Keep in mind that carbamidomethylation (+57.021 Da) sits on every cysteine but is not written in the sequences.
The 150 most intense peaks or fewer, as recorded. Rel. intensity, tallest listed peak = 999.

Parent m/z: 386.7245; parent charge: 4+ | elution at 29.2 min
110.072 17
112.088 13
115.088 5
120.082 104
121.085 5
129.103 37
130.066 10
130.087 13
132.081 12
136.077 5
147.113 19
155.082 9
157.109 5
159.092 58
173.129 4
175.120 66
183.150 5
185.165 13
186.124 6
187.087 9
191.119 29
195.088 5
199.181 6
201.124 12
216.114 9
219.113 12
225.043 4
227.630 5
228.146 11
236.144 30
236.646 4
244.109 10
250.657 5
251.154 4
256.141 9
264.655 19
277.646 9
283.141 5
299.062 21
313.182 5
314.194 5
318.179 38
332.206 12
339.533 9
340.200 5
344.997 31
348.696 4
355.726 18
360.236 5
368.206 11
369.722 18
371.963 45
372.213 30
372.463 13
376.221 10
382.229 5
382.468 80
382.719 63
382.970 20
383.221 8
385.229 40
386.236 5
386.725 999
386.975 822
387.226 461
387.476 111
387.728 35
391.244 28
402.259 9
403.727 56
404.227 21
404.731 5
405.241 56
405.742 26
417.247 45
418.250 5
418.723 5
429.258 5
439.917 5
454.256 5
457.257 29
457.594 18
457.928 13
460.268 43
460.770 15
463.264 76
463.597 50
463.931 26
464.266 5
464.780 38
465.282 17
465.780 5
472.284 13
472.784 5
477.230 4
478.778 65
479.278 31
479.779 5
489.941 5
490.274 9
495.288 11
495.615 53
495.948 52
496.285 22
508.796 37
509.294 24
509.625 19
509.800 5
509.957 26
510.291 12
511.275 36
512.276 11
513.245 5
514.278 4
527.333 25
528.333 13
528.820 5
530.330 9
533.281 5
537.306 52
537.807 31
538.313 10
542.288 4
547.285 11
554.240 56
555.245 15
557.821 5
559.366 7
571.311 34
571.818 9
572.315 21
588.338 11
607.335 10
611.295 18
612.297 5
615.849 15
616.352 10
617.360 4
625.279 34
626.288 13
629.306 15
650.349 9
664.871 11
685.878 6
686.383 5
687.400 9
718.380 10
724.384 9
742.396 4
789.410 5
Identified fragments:
112.09  R-NH3 immonium
120.08  F immonium
121.09  F immonium 13C
155.08  int GP
157.11  y1-H2O
159.09  W immonium
175.12  y1
191.12  int AF-CO
219.11  int AF
227.63  b4-NH3^2
228.15  b2
236.14  b4^2
236.65  b4^2 13C
256.14  b5-NH3^2
264.66  b5^2
313.18  b6^2
314.19  y2-NH3
339.53  y8^3
368.21  y5^2
369.72  b7^2
382.47  p-NH3^4
382.72  p-NH3^4 13C
382.97  p-NH3^4 13C2
383.22  p-NH3^4 13C3
386.73  p^4
386.98  p^4 13C
387.23  p^4 13C2
387.48  p^4 13C3
402.26  y3
403.73  y6^2
404.23  y6^2 13C
404.73  y6^2 13C2
405.24  b8^2
405.74  b8^2 13C
454.26  b4-NH3
457.26  b12^3
457.59  b12^3 13C
457.93  b12^3 13C2
460.27  y7^2
460.77  y7^2 13C
463.26  y12^3
463.60  y12^3 13C
463.93  y12^3 13C2
464.27  y12^3 13C3
478.78  b9^2
479.28  b9^2 13C
479.78  b9^2 13C2
508.80  y8^2
509.29  y8^2 13C
509.80  y8^2 13C2
511.28  b5-NH3
512.28  b5-NH3 13C
537.31  y9^2
537.81  y9^2 13C
538.31  y9^2 13C2
571.31  y4-NH3
572.32  y4-NH3 13C
588.34  y4
607.34  b11^2
685.88  y12-NH3^2
686.38  y12-NH3^2 13C
718.38  y5-NH3
Candidate: RASRGPIAFWARR
ID confidence: very high, 99%
Competing matches: none in contention
Modified residues: none
Error: +2.9 ppm
Matched intensity: 75%
Backbone bonds with an ion: 11 of 12
Source protein: Melanoma-associated antigen D2 (MAGED2, Q9UNF1)
Location: 216-228
Organism: Homo sapiens
Measured neutral mass: 1542.869 Da
Order taken from the database: S3-R4

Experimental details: Sample from Homo sapiens. The protease here was trypsin. Fragmentation method: HCD.